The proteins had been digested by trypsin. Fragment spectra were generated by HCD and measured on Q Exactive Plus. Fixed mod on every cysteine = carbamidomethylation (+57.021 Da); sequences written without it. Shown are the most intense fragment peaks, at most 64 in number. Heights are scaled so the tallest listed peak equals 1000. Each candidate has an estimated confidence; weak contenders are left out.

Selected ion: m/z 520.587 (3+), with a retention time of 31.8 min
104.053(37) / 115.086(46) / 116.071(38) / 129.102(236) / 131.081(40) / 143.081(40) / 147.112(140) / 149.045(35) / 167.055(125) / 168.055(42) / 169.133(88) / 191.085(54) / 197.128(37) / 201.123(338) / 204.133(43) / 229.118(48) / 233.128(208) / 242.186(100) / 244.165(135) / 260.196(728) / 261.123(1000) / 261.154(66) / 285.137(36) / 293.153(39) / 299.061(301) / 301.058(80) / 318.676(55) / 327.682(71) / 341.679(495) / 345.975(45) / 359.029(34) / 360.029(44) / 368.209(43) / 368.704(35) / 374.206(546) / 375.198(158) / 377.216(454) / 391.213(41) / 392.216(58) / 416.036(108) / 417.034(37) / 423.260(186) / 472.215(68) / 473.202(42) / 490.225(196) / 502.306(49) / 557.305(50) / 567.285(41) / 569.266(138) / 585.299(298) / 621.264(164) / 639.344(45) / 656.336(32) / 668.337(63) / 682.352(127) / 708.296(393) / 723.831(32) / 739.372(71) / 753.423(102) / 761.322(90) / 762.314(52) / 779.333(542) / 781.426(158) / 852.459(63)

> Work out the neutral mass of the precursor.
First m/z − 1.00728, then × 3: 1558.739 Da.

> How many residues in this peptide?
It has 15 residues.

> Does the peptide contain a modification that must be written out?
Nope.

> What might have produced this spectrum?
IGREEPVASMDNGGK (0.99)

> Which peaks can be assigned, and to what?
y1 147.112, y2 204.133, y3 261.154, y3^2 131.081, y4 375.198, y5 490.225, y6 621.264, y7 708.296, y8 779.333, y14^2 723.831, b5 585.299, b5^2 293.153, b6 682.352, b6^2 341.679, b7 781.426, b7^2 391.213, b8 852.459, y1-H2O 129.102, y5-H2O 472.215, y5-NH3 473.202, y8-H2O 761.322, y8-NH3 762.314, b5-H2O 567.285, a5 557.305, a7 753.423, imm(M) 104.053

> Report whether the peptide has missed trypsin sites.
1, located after R3.

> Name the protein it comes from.
Coatomer subunit beta' (Mp_3g04060, A0AAF6AX93), residues 299 to 313; number of other genes with the same peptide: 1.